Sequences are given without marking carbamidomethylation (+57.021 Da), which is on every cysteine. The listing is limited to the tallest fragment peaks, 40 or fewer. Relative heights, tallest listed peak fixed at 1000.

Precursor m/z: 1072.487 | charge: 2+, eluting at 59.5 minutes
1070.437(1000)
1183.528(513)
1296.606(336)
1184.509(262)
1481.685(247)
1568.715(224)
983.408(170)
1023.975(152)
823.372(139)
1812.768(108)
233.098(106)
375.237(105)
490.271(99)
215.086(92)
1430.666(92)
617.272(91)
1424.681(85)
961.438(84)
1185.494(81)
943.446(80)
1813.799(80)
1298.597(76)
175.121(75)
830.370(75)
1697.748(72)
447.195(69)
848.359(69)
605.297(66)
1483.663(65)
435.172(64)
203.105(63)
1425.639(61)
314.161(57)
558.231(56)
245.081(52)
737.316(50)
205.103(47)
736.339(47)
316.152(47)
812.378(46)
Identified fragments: 175.121: y1 | 205.103: a2 | 215.086: b2-H2O | 233.098: b2 | 245.081: DE internal | 314.161: b3-H2O | 316.152: TVD internal | 375.237: y3 | 447.195: b4 | 490.271: y4 | 558.231: b5-H2O | 605.297: y5 | 736.339: y6 | 823.372: y7 | 848.359: b8 | 943.446: b9-H2O | 961.438: b9 | 983.408: y8 | 1070.437: y9 | 1183.528: y10 | 1296.606: y11 | 1424.681: y12 | 1481.685: y13 | 1568.715: y14 | 1697.748: y15 | 1812.768: y16
Interpretation: MTVDESGQLISCSMDDTVR - 99%
Formula: C84H142N24O35S3
Calculated mass: 2142.9232 Da
Intensity explained: 76%
Backbone bonds with an ion: 16 of 18
Species: Homo sapiens
Residues the ladder does not order: M1-T2, T17-V18

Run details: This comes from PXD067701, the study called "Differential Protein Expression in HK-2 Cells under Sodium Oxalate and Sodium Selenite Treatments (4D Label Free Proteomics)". Taxon: Homo sapiens. The proteins were cleaved with trypsin. Precursors were fragmented using HCD; instrument: Q Exactive.